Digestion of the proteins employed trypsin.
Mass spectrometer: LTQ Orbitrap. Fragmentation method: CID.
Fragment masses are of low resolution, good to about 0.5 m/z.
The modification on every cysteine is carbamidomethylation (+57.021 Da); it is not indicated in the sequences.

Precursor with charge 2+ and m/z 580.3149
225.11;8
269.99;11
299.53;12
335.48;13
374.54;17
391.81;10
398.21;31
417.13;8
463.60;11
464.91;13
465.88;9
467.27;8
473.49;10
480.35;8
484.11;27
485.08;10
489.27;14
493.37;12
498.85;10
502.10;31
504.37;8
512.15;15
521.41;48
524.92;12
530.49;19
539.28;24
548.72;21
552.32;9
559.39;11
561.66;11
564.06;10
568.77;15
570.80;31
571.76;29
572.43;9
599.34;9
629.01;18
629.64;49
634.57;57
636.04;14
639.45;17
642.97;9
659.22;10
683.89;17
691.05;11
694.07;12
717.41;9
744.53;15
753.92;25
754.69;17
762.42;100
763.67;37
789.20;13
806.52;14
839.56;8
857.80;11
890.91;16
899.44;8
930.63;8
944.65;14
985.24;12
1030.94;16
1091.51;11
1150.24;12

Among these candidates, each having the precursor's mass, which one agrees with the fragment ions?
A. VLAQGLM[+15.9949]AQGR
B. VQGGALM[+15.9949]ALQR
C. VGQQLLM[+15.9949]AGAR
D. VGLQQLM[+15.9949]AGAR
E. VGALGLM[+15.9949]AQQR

The answer is VGLQQLM[+15.9949]AGAR, option D.

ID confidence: 99%
Peak annotations:
y7	762.42
y6	634.57
y5	521.41
b4	398.21
y4	374.54
b6	639.45
b8-H2O	839.56
y5-NH3	504.37